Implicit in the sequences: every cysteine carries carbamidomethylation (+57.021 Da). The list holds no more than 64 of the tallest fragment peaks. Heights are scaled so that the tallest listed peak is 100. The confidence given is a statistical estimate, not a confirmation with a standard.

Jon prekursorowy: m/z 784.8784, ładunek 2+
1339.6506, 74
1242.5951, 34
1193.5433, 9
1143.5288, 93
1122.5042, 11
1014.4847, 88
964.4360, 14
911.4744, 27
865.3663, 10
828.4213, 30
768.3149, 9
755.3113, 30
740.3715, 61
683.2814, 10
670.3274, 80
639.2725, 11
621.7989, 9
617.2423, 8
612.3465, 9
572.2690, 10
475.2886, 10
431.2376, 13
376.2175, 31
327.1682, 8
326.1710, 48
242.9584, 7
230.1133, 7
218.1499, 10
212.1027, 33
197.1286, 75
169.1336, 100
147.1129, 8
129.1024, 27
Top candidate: (carb)-SVPVEGESEHVSAAK
Estimated probability: 80%
Measured neutral mass: 1567.742 Da
Peak annotations: int(VP-28) 169.1336 | y11 1143.5288 | y10 1014.4847 | y13(2+) 670.3274 | int(VP) 197.1286 | y13 1339.6506 | int(PVE) 326.1710 | y12 1242.5951 | b2-18 212.1027 | y4 376.2175 | y8 828.4213 | y1-18 129.1024 | y5 475.2886 | y2 218.1499 | y11(2+) 572.2690 | y12(2+) 621.7989 | b11 1193.5433 | y6 612.3465 | y1 147.1129 | b3 327.1682 | b2 230.1133

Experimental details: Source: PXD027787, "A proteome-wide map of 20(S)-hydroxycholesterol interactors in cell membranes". Sample source (organism): Mus musculus. Sample conditions: strain: NIH3T3; material: cell lysate; extract: biotinylated 20(S)-hydroxycholesterol probe pulldown. Protein digestion was performed with trypsin. Fragmented by HCD.